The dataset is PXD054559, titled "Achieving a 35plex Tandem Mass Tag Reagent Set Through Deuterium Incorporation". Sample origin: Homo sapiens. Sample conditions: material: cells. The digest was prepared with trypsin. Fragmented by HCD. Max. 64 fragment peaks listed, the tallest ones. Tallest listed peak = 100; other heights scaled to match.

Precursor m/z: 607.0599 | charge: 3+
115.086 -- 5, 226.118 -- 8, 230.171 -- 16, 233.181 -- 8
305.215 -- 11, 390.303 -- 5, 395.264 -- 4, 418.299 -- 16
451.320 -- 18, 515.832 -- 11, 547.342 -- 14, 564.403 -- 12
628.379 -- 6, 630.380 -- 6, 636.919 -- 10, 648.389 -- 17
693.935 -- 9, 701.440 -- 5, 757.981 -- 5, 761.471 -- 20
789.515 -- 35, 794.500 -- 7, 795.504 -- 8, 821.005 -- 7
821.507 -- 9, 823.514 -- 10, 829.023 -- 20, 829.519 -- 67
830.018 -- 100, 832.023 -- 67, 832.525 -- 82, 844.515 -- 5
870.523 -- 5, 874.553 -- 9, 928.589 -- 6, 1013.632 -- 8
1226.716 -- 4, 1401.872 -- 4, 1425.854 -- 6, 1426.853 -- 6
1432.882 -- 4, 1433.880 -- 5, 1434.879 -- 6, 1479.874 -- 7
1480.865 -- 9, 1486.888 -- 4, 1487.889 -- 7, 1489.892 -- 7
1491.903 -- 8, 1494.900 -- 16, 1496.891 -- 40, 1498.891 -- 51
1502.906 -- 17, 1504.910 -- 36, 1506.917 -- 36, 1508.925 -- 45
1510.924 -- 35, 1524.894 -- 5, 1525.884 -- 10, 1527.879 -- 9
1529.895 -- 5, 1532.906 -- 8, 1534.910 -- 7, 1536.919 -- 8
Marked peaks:
m/z 305.215: whole tag
m/z 390.303: a1
m/z 395.264: y4^2
m/z 418.299: b1
m/z 451.320: y1
m/z 515.832: b6^2
m/z 547.342: b2
m/z 564.403: y2
m/z 630.380: b3-H2O
m/z 636.919: y8^2
m/z 648.389: b3
m/z 701.440: y9^2
m/z 761.471: b4
m/z 789.515: y4
m/z 874.553: b5
m/z 928.589: y5-NH3
m/z 1013.632: b6-NH3
m/z 1401.872: y9
Interpretation: [+304.2071]-LETLLRPQLK[+304.2071]
Match probability: 0.99
PTMs: a TMTpro tag on the N-terminus and a TMTpro tag on K10
Precursor error: -0.5 ppm
Intensity explained: 20%
Bonds covered: 8 of 9
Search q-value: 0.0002
Taxon: Homo sapiens
Residues whose order the peaks leave open: P7-Q8